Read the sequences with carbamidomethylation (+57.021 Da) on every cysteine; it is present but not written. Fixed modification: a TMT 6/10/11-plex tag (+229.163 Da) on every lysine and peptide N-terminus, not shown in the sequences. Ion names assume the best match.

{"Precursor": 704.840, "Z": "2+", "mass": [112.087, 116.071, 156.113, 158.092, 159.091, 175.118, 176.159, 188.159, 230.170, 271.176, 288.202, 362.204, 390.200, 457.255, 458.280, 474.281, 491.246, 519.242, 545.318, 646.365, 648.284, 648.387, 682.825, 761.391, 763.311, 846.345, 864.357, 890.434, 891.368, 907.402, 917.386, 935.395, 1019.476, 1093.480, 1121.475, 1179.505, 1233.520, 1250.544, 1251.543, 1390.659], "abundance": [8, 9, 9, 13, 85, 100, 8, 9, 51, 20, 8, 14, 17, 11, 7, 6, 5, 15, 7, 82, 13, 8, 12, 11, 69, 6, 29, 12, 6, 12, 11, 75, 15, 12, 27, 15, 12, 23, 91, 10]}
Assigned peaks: 175.12 y1 +R, 288.20 y2 +L, 474.28 y3 +W, 545.32 y4 +A, 646.37 y5 +T, 761.39 y6 +D, 890.43 y7 +E, 1019.48 y8 +E, 390.20 b1 +C, 519.24 b2 +E, 648.28 b3 +E, 763.31 b4 +D, 864.36 b5 +T, 935.40 b6 +A, 1121.48 b7 +W, 158.09 y1-NH3, 271.18 y2-NH3, 457.26 y3-NH3, 846.35 b5-H2O, 917.39 b6-H2O, 362.20 a1, 491.25 a2, 907.40 a6, 1093.48 a7, 112.09 Imm-R-NH3, 159.09 Imm-W, 230.17 cleaved tag
Plausible peptides:
1. CEEDTAWLR	very strong
Matched intensity: 77%
Cleavages seen: 8 of 8
Species: Nematostella vectensis
Order taken from the database: none

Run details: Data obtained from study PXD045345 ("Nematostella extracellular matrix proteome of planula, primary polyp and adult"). Species sampled: Nematostella vectensis. Sample details: material: decellularized mesoglea (extracellular matrix). Peptides were generated by digestion with trypsin. Acquired on Q Exactive.